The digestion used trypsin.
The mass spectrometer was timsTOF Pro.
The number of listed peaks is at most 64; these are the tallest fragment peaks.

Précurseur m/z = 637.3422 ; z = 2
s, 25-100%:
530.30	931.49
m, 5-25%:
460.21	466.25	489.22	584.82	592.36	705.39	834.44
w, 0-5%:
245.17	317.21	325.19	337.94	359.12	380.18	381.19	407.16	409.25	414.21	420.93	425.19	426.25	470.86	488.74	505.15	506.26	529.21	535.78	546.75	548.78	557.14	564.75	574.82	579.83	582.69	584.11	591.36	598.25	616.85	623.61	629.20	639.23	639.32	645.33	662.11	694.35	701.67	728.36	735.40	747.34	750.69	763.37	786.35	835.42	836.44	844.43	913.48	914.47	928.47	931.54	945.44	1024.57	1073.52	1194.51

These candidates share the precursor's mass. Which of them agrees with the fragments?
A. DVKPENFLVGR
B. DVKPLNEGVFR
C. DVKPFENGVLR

The peptide is DVKPENFLVGR (A). For the b and y ions, the match counts are 7 for A, 5 for B and 5 for C.

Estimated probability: 0.99
Ion assignments: y5+ (591.36), y6+ (705.39), y7+ (834.44), y8+ (931.49), y8++ (466.25), y9++ (530.30), y10++ (579.83), y8-H2O+ (913.48), y8-NH3+ (914.47), b3-H2O+ (325.19)